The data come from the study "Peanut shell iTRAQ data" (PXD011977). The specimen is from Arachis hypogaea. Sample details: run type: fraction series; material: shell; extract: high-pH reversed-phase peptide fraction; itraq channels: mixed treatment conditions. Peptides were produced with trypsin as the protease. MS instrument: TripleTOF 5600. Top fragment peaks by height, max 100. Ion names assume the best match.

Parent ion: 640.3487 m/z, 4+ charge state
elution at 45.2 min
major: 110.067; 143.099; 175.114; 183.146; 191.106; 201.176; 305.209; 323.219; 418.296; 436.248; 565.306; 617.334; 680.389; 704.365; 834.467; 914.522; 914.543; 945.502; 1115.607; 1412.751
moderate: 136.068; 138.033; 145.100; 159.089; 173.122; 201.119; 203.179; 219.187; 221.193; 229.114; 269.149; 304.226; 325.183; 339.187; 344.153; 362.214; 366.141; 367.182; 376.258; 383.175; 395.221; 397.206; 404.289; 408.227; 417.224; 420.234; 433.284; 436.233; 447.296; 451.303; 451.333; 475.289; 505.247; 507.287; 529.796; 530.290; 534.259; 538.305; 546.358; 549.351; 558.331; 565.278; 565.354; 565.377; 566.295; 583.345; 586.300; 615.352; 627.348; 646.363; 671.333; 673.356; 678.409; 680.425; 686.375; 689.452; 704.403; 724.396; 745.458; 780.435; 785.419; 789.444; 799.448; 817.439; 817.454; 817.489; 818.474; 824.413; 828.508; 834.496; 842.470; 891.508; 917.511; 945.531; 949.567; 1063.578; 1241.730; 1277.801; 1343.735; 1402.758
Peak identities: 305.209: tag ion | 417.224: y3 | 418.296: b1 | 529.796: b6++ | 617.334: y5 | 680.389: b3 | 704.365: y6 | 799.448: b4-H2O | 817.454: b4 | 914.522: y8 | 917.511: a5 | 945.502: b5 | 1115.607: b7 | 1343.735: b9 | 1412.751: b10-H2O
Top candidate: [iTRAQ8plex]-LFDHQLGLDSLTPISSIQNR 99%
Theoretical neutral mass: 2557.3807 Da; Precursor error: -5.9 ppm; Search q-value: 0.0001; Observed mass: 2557.366 Da